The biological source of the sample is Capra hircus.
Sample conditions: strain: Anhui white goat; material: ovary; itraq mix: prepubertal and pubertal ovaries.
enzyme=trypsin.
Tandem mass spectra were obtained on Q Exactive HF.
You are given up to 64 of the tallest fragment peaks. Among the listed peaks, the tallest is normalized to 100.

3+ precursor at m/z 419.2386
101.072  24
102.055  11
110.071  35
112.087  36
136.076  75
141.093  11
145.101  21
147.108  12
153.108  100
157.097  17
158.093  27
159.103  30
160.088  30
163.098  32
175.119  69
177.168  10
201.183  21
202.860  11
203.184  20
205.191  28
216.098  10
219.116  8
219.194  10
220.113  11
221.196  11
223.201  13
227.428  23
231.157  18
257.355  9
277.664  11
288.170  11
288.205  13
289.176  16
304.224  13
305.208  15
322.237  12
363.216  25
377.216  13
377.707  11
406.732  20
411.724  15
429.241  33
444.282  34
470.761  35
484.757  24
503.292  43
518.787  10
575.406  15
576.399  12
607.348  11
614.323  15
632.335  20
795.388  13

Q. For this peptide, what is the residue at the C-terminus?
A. R, that is, arginine.

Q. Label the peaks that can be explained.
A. y1 at 175.12 | y2 at 288.21 | y4 at 503.29 | y5 at 632.34 | y6 at 795.39 | b1++ at 231.16 | b3++ at 377.22 | b5++ at 484.76 | y1-NH3 at 158.09 | y5-H2O at 614.32 | b2-NH3 at 607.35 | b4-H2O++ at 411.72 | immonium Q at 101.07 | immonium E at 102.06 | immonium R-NH3 at 112.09 | immonium Y at 136.08

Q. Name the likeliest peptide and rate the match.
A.
#1 (+304.21)-RYESQLR 95%